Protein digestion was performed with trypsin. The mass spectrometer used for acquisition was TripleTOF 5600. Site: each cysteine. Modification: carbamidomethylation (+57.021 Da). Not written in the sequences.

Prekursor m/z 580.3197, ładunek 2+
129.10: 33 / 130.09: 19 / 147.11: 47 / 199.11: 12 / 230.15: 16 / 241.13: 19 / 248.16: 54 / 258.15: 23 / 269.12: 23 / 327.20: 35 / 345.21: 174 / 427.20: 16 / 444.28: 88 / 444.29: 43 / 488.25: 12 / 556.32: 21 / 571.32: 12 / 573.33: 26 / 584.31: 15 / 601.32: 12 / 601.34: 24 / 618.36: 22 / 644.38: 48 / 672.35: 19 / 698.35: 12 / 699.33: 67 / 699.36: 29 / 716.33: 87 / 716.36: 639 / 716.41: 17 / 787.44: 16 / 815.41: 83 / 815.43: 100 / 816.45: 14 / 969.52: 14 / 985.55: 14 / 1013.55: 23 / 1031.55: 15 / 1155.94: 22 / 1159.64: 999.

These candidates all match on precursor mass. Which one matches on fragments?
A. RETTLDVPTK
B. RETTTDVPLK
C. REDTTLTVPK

Option: A; peptide: RETTLDVPTK.

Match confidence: confident
Marked peaks: 130.09 y1-NH3, 147.11 y1, 230.15 y2-H2O, 248.16 y2, 269.12 b2-NH3, 327.20 y3-H2O, 345.21 y3, 444.28 y4, 488.25 b4, 571.32 prec-H2O^2, 584.31 b5-NH3, 601.34 b5, 698.35 b6-H2O, 699.33 b6-NH3, 716.36 b6, 815.43 b7, 1013.55 b9, 1159.64 prec